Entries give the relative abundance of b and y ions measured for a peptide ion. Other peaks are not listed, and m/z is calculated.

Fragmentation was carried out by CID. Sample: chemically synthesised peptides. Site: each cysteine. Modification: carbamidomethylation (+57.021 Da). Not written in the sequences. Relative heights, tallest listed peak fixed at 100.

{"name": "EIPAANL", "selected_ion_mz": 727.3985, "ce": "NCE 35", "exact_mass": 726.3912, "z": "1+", "mz": [317.182,482.261,485.272,596.304], "intensity": [1,8,100,5], "label": ["y3","b5","y5","b6"]}

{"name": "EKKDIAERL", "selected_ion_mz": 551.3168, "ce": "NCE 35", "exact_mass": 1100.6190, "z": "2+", "mz": [417.246,422.748,485.769,486.795,488.283,601.367,716.394,844.489], "intensity": [12,38,75,100,38,25,50,62], "label": ["y3","y7^2+","b8^2+","y8^2+","y4","y5","y6","y7"]}

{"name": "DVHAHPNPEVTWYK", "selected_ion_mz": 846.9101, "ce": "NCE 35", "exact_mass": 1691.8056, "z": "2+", "mz": [310.176,352.162,423.199,496.255,499.228,548.762,560.258,597.303,599.286,635.814,657.310,671.333,692.326,696.372,739.862,771.353,773.857,789.397,825.414,922.467,997.449,1036.510,1096.517,1133.563,1197.565,1270.621,1341.659,1383.644,1546.707], "intensity": [5,14,19,5,3,3,30,13,4,5,2,3,6,8,26,9,8,44,4,12,7,6,15,100,6,29,10,9,4], "label": ["y2","b3","b4","y3","b9^2+","b10^2+","b5","y4","b11^2+","y10^2+","b6","y11^2+","b12^2+","y5","y12^2+","b7","b13^2+","y13^2+","y6","y7","b9","y8","b10","y9","b11","y10","y11","b12","b13"]}

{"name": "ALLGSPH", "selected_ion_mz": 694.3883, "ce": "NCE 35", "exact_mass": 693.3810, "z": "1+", "mz": [253.130,298.213,340.162,355.234,397.183,442.266,510.267,539.319,623.351], "intensity": [100,3,7,8,24,7,51,15,6], "label": ["y2","b3","y3","b4","y4","b5","y5","b6","y6"]}

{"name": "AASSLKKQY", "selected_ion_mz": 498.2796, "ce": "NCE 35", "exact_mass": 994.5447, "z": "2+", "mz": [143.081,182.081,230.114,310.140,317.146,340.211,383.727,407.743,427.243,430.230,438.235,462.761,558.325,566.330,679.414,686.420,766.446,814.478,853.478], "intensity": [3,8,5,7,3,1,12,38,100,7,11,24,5,16,14,35,10,7,18], "label": ["b2","y1","b3","y2","b4","y5^2+","y6^2+","b8^2+","y7^2+","b5","y3","y8^2+","b6","y4","y5","b7","y6","b8","y7"]}

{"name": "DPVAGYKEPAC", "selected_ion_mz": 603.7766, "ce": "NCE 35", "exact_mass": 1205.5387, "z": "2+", "mz": [179.048,213.087,250.086,312.155,347.138,366.190,383.193,384.173,412.684,430.711,440.214,448.203,476.181,479.237,497.737,514.756,546.263,731.372,767.339,824.361,860.415,895.398,957.468,994.466,1028.505], "intensity": [5,3,5,29,22,2,38,6,2,1,17,2,5,2,10,4,10,5,29,100,21,61,2,5,24], "label": ["y1","b2","y2","b3","y3","b7^2+","b4","y6^2+","y7^2+","b8^2+","b5","y8^2+","y4","b9^2+","y9^2+","b10^2+","y10^2+","b7","y6","y7","b8","y8","b9","y9","b10"]}

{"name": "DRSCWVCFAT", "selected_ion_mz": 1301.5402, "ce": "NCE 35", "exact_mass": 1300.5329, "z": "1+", "mz": [705.277,804.346,964.376,1111.445,1182.482,1186.513], "intensity": [1,2,2,4,13,100], "label": ["b5","b6","b7","b8","b9","y9"]}

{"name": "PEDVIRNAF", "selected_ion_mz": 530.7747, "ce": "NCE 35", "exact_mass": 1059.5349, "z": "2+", "mz": [166.086,227.103,237.123,342.130,351.166,355.695,412.717,441.198,448.235,507.267,554.282,620.352,710.383,719.420,824.426,834.447,895.463,963.489], "intensity": [4,23,3,33,2,5,37,24,70,35,9,55,14,25,6,100,12,22], "label": ["y1","b2","y2","b3","y3","b6^2+","b7^2+","b4","b8^2+","y4","b5","y5","b6","y6","b7","y7","b8","y8"]}

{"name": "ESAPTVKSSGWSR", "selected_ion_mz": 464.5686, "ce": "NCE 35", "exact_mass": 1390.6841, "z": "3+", "mz": [224.619,253.130,262.151,296.646,340.162,357.195,404.209,448.230,453.743,504.267,505.252,552.793,588.312,592.284,679.316], "intensity": [14,14,14,9,9,5,100,27,55,50,45,64,18,14,5], "label": ["y3^2+","y4^2+","y2","y5^2+","y6^2+","b7^2+","y7^2+","y3","y8^2+","y9^2+","y4","y10^2+","y11^2+","y5","y6"]}

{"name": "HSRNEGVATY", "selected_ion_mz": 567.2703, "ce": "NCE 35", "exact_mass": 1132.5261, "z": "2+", "mz": [182.081,225.098,283.129,341.157,354.166,390.691,426.210,455.225,476.733,495.242,624.285,681.306,753.341,780.375,851.412,909.442,952.460,996.474], "intensity": [5,2,15,5,4,27,65,14,100,2,8,5,1,30,28,5,3,9], "label": ["y1","b2","y2","b6^2+","y3","b7^2+","b8^2+","y8^2+","b9^2+","b4","b5","b6","y7","b7","b8","y8","b9","y9"]}